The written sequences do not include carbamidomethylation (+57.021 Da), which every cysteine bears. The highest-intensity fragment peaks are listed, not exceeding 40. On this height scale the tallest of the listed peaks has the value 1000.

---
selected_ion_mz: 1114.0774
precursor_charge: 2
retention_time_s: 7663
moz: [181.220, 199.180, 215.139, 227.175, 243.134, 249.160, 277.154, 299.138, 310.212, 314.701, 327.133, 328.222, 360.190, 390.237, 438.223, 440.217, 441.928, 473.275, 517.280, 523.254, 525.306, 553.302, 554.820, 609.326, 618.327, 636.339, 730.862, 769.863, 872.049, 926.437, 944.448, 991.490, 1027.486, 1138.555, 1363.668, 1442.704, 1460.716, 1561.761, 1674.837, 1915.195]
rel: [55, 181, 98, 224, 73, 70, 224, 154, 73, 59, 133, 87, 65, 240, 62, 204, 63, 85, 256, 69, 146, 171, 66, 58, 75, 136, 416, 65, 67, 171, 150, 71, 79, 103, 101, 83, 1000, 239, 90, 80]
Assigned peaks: a2 199.180; int(LT) 215.139; b2 227.175; int(LY-CO) 249.160; int(LY) 277.154; int(YY-CO) 299.138; int(YY) 327.133; b3 390.237; int(LYY) 440.217; y4 517.280; a4 525.306; b4 553.302; y5 618.327; y13^2+ 730.862; y9 991.490; y10 1138.555; y12 1363.668; y13-H2O 1442.704; y13 1460.716; y14 1561.761; y15 1674.837
Candidate: LLYYLTPPQFSNATTPLCK
Posterior probability: 99%
Modified residues: only the fixed ones; Calculated monoisotopic mass: 2226.1395 Da; Precursor error: +0.3 ppm; Intensity explained: 73%; Neutral mass: 2226.140 Da

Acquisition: The sample originates from Sparus aurata. Experimental condition: material: skin mucus; treatment: hypoxia. Enzymatic digestion was performed using trypsin. The instrument used was Q Exactive.